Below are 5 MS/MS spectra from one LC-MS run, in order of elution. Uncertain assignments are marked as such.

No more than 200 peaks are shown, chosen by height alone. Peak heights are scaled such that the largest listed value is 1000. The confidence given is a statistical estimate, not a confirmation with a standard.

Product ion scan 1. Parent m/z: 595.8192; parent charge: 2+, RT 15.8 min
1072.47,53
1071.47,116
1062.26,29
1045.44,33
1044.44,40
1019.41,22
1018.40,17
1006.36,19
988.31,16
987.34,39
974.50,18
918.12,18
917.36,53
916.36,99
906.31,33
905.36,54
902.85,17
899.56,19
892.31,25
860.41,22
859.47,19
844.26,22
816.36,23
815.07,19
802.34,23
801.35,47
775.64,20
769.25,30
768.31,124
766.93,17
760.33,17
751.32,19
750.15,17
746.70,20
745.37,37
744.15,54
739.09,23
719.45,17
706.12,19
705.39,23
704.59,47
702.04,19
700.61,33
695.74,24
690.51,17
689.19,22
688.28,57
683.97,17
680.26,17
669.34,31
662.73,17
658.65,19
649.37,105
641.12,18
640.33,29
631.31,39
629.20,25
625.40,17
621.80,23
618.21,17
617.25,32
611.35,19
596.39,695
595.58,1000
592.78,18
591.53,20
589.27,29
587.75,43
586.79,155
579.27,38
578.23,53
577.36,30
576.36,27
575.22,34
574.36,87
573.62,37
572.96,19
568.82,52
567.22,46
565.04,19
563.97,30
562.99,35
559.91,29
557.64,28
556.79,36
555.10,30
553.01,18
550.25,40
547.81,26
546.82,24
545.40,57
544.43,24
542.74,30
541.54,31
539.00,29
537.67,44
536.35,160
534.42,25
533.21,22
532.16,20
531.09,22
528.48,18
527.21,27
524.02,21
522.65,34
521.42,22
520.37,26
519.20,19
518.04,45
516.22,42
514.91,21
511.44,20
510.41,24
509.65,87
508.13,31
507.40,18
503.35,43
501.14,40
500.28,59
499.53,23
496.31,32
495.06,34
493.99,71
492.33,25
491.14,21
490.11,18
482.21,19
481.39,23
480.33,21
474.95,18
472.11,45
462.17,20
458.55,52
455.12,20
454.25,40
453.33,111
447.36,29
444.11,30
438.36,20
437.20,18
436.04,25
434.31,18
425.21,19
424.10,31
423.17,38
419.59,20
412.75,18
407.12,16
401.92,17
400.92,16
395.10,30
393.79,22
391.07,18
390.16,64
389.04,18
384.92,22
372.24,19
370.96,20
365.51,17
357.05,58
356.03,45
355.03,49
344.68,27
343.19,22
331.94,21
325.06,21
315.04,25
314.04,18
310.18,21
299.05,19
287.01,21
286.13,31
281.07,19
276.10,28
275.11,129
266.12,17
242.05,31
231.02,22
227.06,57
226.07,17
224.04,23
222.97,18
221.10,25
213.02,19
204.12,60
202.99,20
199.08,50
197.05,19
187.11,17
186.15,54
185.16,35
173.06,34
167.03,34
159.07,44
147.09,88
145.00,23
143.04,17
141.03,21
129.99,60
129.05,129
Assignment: TALHH(+57.02)AIDAGK (prob. 0.75)
Assigned peaks: y1 (147.09), y2 (204.12), y3 (275.11), y4 (390.16), y6 (574.36), y7 (768.31), y8 (905.36), y8++ (453.33), y9 (1018.40), y9++ (509.65), y10++ (545.40), b2 (173.06), b3 (286.13), b4 (423.17), b5 (617.25), b6 (688.28), b7 (801.35), b8 (916.36), b10 (1044.44), y1-H2O (129.05), y2-H2O (186.15), a2 (145.00), parent-H2O++ (586.79), y4 isotope (391.07), y6 isotope (575.22), b6 isotope (689.19), y7 isotope (769.25), b7 isotope (802.34), y8 isotope (906.31), b8 isotope (917.36), b10 isotope (1045.44)

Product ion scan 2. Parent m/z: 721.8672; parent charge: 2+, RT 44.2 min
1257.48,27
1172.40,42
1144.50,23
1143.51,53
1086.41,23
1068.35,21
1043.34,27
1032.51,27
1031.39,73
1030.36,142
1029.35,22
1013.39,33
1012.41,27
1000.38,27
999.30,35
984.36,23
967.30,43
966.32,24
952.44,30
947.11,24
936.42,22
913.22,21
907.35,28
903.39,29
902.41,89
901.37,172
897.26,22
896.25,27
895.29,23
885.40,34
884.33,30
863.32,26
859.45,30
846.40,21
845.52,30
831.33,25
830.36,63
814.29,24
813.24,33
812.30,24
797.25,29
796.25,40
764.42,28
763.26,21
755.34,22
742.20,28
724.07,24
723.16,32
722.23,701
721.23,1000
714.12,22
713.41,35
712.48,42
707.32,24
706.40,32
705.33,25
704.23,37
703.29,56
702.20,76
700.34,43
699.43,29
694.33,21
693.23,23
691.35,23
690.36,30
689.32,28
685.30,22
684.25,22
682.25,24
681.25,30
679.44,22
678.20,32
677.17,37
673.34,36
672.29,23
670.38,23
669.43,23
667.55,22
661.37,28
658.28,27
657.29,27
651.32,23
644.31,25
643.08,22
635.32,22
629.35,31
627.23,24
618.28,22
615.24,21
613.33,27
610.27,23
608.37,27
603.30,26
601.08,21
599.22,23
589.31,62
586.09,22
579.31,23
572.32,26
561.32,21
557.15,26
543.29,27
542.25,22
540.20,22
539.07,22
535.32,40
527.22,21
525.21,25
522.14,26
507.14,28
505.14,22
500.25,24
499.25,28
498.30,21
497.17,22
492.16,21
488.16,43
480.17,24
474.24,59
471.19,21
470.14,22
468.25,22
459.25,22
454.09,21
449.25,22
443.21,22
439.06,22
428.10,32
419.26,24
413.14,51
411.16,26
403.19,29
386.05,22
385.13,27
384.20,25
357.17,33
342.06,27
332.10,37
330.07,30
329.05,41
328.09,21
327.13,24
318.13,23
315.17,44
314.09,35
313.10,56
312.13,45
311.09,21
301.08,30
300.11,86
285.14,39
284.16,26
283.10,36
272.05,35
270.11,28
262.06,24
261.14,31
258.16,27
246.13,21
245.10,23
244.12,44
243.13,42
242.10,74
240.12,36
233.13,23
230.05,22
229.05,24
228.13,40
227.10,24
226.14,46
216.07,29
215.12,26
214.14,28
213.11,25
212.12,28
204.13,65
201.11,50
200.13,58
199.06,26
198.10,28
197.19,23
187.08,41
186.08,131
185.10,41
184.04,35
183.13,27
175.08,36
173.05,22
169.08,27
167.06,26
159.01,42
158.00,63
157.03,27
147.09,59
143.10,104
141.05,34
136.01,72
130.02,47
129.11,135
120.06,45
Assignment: none found

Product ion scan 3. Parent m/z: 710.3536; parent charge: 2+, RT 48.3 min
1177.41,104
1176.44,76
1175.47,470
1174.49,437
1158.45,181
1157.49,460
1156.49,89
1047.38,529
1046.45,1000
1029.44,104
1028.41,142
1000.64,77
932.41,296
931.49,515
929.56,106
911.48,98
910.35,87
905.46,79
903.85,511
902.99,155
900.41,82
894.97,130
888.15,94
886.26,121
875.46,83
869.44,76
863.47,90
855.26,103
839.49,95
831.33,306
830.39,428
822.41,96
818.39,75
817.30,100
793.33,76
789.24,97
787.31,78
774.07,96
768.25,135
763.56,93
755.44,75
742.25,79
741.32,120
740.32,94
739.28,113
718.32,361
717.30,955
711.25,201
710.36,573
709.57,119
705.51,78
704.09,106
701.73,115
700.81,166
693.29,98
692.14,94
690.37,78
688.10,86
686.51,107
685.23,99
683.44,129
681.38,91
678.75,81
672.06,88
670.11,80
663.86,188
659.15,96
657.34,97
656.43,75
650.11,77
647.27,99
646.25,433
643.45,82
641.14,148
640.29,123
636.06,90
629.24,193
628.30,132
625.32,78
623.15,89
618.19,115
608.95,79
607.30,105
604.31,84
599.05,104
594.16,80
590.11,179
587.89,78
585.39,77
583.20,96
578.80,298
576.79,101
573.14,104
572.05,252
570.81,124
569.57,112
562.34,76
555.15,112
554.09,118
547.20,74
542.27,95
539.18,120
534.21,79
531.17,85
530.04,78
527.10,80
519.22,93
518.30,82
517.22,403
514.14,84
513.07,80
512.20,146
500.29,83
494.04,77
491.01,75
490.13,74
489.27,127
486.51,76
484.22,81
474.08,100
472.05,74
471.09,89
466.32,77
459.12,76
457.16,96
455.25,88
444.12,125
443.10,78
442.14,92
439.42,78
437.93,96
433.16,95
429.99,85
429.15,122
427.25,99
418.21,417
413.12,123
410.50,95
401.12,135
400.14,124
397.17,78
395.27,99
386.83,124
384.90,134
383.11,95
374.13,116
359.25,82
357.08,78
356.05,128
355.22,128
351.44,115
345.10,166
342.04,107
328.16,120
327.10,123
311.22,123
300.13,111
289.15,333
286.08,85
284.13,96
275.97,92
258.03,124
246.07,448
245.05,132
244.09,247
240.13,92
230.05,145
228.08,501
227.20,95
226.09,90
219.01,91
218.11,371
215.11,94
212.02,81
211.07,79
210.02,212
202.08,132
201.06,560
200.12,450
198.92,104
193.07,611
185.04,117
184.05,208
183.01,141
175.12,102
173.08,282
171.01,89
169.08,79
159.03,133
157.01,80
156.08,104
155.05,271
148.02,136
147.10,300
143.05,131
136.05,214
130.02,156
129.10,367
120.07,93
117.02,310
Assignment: (+57.02)-STQDTLAEVEAAK (prob. 0.70)
Assigned peaks: y1 (147.10), y3 (289.15), y4 (418.21), y5 (517.22), y6 (646.25), y7 (717.30), y8 (830.39), y9 (931.49), y9++ (466.32), y10 (1046.45), y11 (1174.49), y11++ (587.89), b2 (246.07), b3 (374.13), b5 (590.11), y1-H2O (129.10), y2-H2O (200.12), y4-H2O (400.14), y4-NH3 (401.12), b2-H2O (228.08), b6-H2O (685.23), a1 (117.02), a5 (562.34), y2 or a2 (218.11), y5 isotope (518.30), y6 isotope (647.27), y7 isotope (718.32), y9 isotope (932.41), y10 isotope (1047.38)

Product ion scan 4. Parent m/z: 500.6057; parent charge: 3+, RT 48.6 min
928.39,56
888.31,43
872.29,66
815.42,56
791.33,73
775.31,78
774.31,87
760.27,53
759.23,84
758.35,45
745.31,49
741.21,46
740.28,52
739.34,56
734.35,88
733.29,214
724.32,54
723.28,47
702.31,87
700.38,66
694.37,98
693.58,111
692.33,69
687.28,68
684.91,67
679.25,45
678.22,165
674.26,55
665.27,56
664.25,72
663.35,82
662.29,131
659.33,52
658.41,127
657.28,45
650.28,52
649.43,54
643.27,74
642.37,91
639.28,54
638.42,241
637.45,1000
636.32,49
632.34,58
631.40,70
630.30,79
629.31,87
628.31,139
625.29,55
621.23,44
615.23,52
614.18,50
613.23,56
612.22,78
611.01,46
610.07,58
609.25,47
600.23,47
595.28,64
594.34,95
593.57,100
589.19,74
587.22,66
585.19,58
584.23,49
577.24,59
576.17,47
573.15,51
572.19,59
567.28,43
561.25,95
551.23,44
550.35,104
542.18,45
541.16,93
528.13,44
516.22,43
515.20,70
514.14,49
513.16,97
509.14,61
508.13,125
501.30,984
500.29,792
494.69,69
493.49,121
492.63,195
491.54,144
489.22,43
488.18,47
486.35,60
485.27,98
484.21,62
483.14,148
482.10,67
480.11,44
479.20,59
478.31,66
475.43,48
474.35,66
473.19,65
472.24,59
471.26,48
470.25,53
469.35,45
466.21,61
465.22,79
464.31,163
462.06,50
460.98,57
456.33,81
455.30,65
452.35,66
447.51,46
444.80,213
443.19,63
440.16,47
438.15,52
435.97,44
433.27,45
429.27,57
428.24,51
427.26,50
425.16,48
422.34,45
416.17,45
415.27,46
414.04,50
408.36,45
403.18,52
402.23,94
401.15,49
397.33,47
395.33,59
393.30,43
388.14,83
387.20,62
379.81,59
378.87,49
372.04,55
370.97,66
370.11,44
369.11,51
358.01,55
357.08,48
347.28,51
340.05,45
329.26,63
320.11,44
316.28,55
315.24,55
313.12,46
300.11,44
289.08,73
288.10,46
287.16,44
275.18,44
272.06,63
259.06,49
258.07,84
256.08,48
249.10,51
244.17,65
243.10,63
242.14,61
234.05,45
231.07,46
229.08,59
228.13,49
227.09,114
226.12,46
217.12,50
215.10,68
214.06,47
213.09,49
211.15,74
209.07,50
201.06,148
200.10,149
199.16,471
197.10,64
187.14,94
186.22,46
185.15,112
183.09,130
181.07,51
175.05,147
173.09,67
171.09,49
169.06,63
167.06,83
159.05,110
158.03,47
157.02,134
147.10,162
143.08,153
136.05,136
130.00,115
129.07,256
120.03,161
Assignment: LISSDGH(+57.02)AFIINR (prob. 0.60); else LISSD(+57.02)GHAFIINR (prob. 0.10)
Same sequence; the site is what is uncertain.
Assigned peaks (best match): y1 (175.05), y2 (289.08), y3 (402.23), y5 (662.29), y6 (733.29), y7++ (464.31), y8++ (492.63), y10++ (593.57), y11++ (637.45), b2 (227.09), b4 (401.15), y1-H2O (157.02), a2 (199.16), Imm-F (120.03), y6 isotope (734.35)

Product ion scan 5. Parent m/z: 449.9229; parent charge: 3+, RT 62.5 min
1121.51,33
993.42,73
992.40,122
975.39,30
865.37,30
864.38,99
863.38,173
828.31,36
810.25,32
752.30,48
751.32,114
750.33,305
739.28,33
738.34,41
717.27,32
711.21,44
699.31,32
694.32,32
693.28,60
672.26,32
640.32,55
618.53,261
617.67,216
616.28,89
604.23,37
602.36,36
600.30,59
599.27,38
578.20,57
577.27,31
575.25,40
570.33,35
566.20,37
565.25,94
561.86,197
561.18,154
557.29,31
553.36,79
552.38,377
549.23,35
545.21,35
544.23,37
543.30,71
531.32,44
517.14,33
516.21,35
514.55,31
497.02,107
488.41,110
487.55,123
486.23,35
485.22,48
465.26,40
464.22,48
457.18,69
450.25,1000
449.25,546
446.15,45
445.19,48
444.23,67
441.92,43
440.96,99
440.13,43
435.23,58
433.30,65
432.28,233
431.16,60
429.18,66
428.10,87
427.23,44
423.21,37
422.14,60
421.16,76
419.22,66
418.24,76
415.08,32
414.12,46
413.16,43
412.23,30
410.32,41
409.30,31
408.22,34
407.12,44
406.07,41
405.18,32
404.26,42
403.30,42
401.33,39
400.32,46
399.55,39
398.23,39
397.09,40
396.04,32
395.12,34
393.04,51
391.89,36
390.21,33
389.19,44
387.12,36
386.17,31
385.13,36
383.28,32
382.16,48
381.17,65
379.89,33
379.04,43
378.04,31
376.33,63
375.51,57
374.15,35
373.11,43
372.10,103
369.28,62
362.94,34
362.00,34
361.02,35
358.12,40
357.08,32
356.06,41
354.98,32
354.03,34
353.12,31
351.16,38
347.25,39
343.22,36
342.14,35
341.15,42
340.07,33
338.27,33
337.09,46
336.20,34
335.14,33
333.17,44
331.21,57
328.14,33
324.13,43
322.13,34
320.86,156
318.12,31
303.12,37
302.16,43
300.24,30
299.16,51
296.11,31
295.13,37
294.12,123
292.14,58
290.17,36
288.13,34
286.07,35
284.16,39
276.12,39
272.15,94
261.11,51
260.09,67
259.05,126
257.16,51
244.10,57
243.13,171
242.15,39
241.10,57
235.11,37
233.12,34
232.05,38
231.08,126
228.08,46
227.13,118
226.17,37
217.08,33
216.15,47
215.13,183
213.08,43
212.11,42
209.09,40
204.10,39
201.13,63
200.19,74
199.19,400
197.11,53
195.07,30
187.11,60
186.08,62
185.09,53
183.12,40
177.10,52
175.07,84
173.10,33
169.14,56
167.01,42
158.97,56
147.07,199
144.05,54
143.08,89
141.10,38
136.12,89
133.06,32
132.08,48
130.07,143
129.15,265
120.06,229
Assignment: LLEELGKD(+57.02)VFK (prob. 0.75)
Assigned peaks: y1 (147.07), y2 (294.12), y4 (565.25), y5 (693.28), y5++ (347.25), y6 (750.33), y7 (863.38), y7++ (432.28), y8 (992.40), y9 (1121.51), y9++ (561.18), y10++ (617.67), y10+++ (412.23), b2 (227.13), b3 (356.06), b4 (485.22), y2-H2O (276.12), y8-NH3 (975.39), b2-H2O (209.09), a2 (199.19), Imm-F (120.06), y4 isotope (566.20), y5 isotope (694.32), y6 isotope (751.32), y7 isotope (864.38), y8 isotope (993.42)

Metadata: Sample source (organism): Exaiptasia diaphana. Sample details: material: host tissue fraction (symbionts removed). Proteins were subjected to digestion with trypsin. Instrument: Orbitrap Fusion Lumos; fragmentation: HCD. MS2 resolution: low (0.5 m/z tolerance).